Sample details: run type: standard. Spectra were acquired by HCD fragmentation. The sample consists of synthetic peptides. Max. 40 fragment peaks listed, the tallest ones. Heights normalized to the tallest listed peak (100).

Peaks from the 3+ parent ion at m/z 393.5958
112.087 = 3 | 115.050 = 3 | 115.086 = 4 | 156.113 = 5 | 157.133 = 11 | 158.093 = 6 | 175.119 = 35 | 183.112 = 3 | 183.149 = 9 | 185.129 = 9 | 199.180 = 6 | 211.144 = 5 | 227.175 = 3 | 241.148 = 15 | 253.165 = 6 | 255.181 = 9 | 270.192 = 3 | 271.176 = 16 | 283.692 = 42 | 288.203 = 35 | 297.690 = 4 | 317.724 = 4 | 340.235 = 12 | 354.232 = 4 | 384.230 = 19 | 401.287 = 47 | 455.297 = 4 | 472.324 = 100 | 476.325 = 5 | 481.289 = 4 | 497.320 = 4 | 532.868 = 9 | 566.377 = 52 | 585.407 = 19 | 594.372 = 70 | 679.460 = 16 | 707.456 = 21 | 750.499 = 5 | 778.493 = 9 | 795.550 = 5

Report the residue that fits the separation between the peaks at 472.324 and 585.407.
Difference 113.083, in line with leucine or isoleucine (L/I) (residue mass 113.084).

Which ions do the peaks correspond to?
175.119 [y_1 +R]; 288.203 [y_2 +L]; 401.287 [y_3 +L]; 472.324 [y_4 +A]; 585.407 [y_5 +L]; 795.550 [y_7 +PL]; 476.325 [y_8(2+) +R]; 532.868 [y_9(2+) +L]; 115.050 [b_2 +GG]; 481.289 [b_5 +LRP]; 241.148 [b_5(2+)]; 594.372 [b_6 +L]; 297.690 [b_6(2+)]; 707.456 [b_7 +L]; 354.232 [b_7(2+)]; 778.493 [b_8 +A]; 158.093 [y_1-NH3]; 270.192 [y_2-H2O]; 271.176 [y_2-NH3]; 455.297 [y_4-NH3]; 566.377 [a_6]; 679.460 [a_7]; 750.499 [a_8]; 157.133 [int LA-CO]; 183.149 [int PL-CO]; 185.129 [int LA]; 199.180 [int LL-CO]; 211.144 [int PL]; 227.175 [int LL]; 112.087 [immonium R-NH3]

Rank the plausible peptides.
GGLRPLLALLR 99%

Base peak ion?
m/z 472.324: y_4, the last 4 residues (ALLR), charge 1+.

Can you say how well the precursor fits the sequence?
-0.3 ppm, based on a calculated m/z of 393.5959.

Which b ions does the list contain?
b2, b5, b6, b7 and b8.

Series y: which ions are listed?
y1, y2, y3, y4, y5, y7, y8 and y9.